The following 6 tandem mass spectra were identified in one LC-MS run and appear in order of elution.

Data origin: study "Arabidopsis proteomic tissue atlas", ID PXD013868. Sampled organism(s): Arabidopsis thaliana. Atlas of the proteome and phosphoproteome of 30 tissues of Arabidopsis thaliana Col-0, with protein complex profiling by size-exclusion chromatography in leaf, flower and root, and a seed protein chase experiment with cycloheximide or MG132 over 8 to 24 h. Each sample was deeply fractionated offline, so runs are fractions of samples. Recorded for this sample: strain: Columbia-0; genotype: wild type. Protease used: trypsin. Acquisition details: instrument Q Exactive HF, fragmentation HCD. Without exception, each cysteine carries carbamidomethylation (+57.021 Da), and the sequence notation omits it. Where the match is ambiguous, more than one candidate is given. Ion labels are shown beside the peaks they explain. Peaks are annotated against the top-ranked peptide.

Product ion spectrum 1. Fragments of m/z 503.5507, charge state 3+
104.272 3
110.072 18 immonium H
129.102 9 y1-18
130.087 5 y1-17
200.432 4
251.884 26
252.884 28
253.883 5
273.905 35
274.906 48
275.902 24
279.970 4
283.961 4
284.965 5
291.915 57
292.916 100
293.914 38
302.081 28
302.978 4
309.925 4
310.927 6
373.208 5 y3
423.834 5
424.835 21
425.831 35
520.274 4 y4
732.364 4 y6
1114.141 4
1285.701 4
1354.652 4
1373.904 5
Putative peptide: HGSENDHPDFPEK
Match confidence: 90%
Theoretical neutral mass: 1507.6328 Da | Cleavages seen: 3 of 12

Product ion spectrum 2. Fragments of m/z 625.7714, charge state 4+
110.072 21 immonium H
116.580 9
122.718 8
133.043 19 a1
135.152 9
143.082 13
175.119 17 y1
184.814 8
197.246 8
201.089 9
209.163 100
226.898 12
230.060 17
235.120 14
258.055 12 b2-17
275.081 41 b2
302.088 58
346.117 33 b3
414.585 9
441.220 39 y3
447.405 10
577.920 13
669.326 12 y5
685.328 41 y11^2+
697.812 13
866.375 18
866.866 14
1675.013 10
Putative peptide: CNAEDANNNQPHHTLDIDHER
Match confidence: 90%
Theoretical neutral mass: 2499.0582 Da | Cleavages seen: 6 of 20

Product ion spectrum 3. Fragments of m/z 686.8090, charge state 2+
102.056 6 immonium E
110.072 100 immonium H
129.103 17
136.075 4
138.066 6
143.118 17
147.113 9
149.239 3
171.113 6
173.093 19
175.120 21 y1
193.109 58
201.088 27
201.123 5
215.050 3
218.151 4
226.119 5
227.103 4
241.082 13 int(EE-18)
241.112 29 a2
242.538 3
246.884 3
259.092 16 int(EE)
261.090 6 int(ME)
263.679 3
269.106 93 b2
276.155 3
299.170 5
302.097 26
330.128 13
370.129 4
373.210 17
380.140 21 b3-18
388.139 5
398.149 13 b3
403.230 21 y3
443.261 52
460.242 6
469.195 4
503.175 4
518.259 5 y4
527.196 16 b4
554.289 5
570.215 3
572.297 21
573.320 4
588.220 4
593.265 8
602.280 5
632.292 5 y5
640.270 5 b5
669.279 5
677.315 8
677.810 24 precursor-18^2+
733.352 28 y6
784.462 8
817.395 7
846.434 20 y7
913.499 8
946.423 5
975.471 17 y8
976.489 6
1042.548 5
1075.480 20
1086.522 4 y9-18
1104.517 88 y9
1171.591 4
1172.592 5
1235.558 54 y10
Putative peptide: HMEELTNDVER
Match confidence: 99%
Theoretical neutral mass: 1371.6089 Da | Cleavages seen: 9 of 10
Apparently also in the isolation window: AVQEEDELSPEK [z=2] - y1 147.113, b2 171.113, y2 276.155, b3 299.170, y3 373.210, y4 460.242, y5 573.320, y7 817.395, y9 1075.480

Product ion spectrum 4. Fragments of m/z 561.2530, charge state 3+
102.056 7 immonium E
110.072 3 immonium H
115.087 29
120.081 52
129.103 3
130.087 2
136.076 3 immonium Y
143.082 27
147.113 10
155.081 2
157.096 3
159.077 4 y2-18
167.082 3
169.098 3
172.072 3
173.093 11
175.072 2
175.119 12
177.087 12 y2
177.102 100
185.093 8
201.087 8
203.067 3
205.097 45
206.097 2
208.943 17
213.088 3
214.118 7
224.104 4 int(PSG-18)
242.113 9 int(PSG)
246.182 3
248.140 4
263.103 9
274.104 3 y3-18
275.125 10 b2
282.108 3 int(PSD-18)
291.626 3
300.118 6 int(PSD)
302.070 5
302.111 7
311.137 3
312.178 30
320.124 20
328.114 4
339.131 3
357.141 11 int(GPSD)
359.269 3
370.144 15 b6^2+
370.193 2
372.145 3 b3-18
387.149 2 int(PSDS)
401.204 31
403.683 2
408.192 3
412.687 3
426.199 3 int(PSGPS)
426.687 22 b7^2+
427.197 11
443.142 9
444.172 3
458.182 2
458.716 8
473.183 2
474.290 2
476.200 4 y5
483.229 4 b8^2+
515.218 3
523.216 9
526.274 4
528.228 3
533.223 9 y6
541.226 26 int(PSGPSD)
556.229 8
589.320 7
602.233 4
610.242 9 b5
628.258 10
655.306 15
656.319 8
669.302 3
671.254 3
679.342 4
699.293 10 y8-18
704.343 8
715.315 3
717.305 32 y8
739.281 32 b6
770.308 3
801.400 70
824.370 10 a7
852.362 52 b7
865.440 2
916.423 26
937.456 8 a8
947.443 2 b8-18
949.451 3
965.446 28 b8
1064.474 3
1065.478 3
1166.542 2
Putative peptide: HHDGYELLPSGPSDSA
Match confidence: 99%
Theoretical neutral mass: 1680.7380 Da | Cleavages seen: 8 of 15

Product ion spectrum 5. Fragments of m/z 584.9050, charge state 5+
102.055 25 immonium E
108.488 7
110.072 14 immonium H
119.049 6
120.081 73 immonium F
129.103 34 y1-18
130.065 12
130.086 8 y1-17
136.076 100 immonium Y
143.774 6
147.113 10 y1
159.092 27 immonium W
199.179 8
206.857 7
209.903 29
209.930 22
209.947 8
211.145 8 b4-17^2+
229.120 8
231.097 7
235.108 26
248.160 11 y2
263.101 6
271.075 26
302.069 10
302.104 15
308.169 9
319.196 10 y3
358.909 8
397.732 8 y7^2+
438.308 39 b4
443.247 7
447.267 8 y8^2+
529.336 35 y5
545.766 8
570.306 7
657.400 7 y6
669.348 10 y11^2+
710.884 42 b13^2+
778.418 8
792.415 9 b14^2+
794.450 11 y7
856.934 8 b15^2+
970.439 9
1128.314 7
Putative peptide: KPLVFQVGHLGEDYEEWVHQPIATK
Match confidence: 90%
Theoretical neutral mass: 2919.4919 Da | Cleavages seen: 11 of 24

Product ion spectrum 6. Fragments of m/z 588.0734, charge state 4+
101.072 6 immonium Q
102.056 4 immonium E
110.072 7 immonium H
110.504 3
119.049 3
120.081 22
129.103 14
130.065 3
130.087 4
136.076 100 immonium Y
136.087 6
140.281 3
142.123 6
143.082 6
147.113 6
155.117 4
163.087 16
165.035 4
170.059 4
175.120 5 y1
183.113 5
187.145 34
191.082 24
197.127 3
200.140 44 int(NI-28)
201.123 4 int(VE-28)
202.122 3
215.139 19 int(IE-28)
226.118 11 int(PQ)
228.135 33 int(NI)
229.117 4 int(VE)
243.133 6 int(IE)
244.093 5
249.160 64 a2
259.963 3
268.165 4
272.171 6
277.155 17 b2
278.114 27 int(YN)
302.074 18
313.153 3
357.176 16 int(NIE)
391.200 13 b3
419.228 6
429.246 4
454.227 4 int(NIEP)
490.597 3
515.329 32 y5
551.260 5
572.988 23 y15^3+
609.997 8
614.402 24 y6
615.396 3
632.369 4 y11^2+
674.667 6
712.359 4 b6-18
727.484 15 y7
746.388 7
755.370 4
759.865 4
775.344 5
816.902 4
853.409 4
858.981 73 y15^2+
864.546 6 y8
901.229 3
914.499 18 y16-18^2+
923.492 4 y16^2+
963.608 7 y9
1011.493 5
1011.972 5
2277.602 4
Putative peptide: IYNIEPQVEHYVHLVGILGR
Match confidence: 99%
Theoretical neutral mass: 2348.2641 Da | Cleavages seen: 11 of 19